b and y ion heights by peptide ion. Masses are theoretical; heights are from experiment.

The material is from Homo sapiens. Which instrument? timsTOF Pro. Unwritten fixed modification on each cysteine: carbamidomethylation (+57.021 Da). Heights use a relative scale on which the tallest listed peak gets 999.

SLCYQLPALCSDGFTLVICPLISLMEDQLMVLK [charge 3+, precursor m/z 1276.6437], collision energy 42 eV
x=260.197 y=324 (y2)
x=359.265 y=122 (y3)
x=490.306 y=257 (y4)
x=524.217 y=446 (b4)
x=652.276 y=554 (b5)
x=710.383 y=688 (y12^2)
x=765.360 y=972 (b6)
x=815.451 y=122 (y14^2)
x=895.467 y=270 (y15^2)
x=933.450 y=419 (b8)
x=975.518 y=526 (y8)
x=1046.534 y=257 (b9)
x=1106.558 y=405 (y9)
x=1306.675 y=554 (y11)
x=1391.698 y=959 (y24^2)
x=1532.286 y=999 (y27^2)
x=1629.895 y=122 (y14)

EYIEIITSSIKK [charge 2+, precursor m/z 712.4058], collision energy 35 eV
x=275.208 y=219 (y2)
x=293.113 y=796 (b2)
x=388.292 y=406 (y3)
x=406.197 y=453 (b3)
x=475.324 y=484 (y4)
x=535.240 y=336 (b4)
x=562.356 y=180 (y5)
x=648.324 y=515 (b5)
x=663.404 y=593 (y6)
x=776.488 y=999 (y7)
x=862.456 y=195 (b7)
x=889.572 y=702 (y8)
x=1018.614 y=734 (y9)
x=1036.520 y=336 (b9)
x=1131.698 y=570 (y10)

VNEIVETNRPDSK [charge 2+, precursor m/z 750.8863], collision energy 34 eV
x=234.145 y=464 (y2)
x=343.161 y=545 (b3)
x=456.245 y=222 (b4)
x=555.314 y=999 (b5)
x=716.369 y=182 (y6)
x=817.416 y=394 (y7)
x=899.447 y=363 (b8)
x=946.459 y=232 (y8)
x=1045.527 y=464 (y9)
x=1055.548 y=212 (b9)
x=1158.611 y=262 (y10)
x=1267.628 y=242 (b11)
x=1287.654 y=192 (y11)

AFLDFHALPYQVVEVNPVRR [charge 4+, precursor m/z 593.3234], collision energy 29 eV
x=484.785 y=799 (y8^2)
x=594.292 y=725 (b5)
x=679.881 y=704 (y11^2)
x=728.407 y=999 (y12^2)
x=740.453 y=273 (y6)
x=784.949 y=368 (y13^2)
x=820.468 y=95 (y14^2)
x=865.451 y=547 (b15^2)
x=888.997 y=389 (y15^2)
x=915.472 y=242 (b8)

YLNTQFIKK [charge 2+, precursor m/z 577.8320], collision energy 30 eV
x=277.155 y=712 (b2)
x=535.360 y=547 (y4)
x=620.304 y=301 (b5)
x=663.419 y=547 (y5)
x=764.466 y=424 (y6)
x=878.509 y=999 (y7)
x=880.456 y=178 (b7)
x=991.594 y=123 (y8)

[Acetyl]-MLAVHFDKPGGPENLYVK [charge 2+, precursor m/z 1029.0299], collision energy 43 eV
x=457.248 y=465 (b4)
x=594.307 y=999 (b5)
x=636.372 y=697 (y5)
x=741.375 y=697 (b6)
x=856.402 y=232 (b7)
x=984.497 y=256 (b8)
x=1073.563 y=929 (y10)
x=1201.658 y=906 (y11)
x=1316.684 y=581 (y12)
x=1600.812 y=999 (y14)
x=1648.815 y=441 (b15)
x=1699.880 y=232 (y15)

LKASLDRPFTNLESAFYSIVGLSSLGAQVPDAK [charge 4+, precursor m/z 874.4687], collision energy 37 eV
x=218.150 y=49 (y2)
x=400.255 y=98 (b4)
x=430.230 y=999 (y4)
x=514.798 y=196 (b9^2)
x=529.298 y=220 (y5)
x=565.322 y=191 (b10^2)
x=593.327 y=157 (y12^2)
x=621.838 y=343 (y13^2)
x=622.343 y=235 (b11^2)
x=657.357 y=245 (y6)
x=678.885 y=225 (b12^2)
x=727.914 y=88 (y15^2)
x=728.394 y=353 (y7)
x=743.407 y=201 (b13^2)
x=771.430 y=299 (y16^2)
x=784.468 y=59 (b7)
x=785.415 y=446 (y8)
x=786.923 y=411 (b14^2)
x=822.441 y=176 (b15^2)
x=895.975 y=59 (b16^2)
x=898.499 y=279 (y9)
x=977.507 y=264 (b17^2)
x=985.531 y=313 (y10)
x=1021.023 y=245 (b18^2)
x=1070.052 y=93 (y21^2)
x=1072.563 y=166 (y11)
x=1077.565 y=294 (b19^2)
x=1127.099 y=289 (b20^2)
x=1155.610 y=274 (b21^2)
x=1185.647 y=113 (y12)
x=1242.669 y=211 (y13)
x=1243.679 y=98 (b11)
x=1341.737 y=44 (y14)
x=1355.726 y=245 (b25^2)
x=1384.237 y=88 (b26^2)
x=1419.755 y=196 (b27^2)
x=1483.785 y=98 (b28^2)
x=1533.319 y=98 (b29^2)
x=1572.838 y=44 (b14)

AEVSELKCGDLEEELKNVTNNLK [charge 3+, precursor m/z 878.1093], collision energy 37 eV
x=260.197 y=118 (y2)
x=300.155 y=505 (b3)
x=374.240 y=537 (y3)
x=459.223 y=247 (b8^2)
x=488.283 y=623 (y4)
x=516.230 y=655 (b5)
x=522.314 y=999 (y9^2)
x=586.835 y=526 (y10^2)
x=589.330 y=451 (y5)
x=629.314 y=247 (b6)
x=651.357 y=193 (y11^2)
x=688.399 y=333 (y6)
x=715.878 y=752 (y12^2)
x=757.409 y=730 (b7)
x=772.420 y=419 (y13^2)
x=802.442 y=290 (y7)
x=829.933 y=623 (y14^2)
x=858.444 y=677 (y15^2)
x=915.943 y=849 (b16^2)
x=917.440 y=440 (b8)
x=972.965 y=634 (b17^2)
x=974.461 y=118 (b9)
x=1002.507 y=322 (y17^2)
x=1022.499 y=215 (b18^2)
x=1059.049 y=440 (y18^2)
x=1089.488 y=97 (b10)
x=1187.066 y=741 (b21^2)
x=1216.620 y=236 (y21^2)
x=1243.608 y=763 (b22^2)
x=1301.706 y=258 (y11)
x=1589.700 y=118 (b14)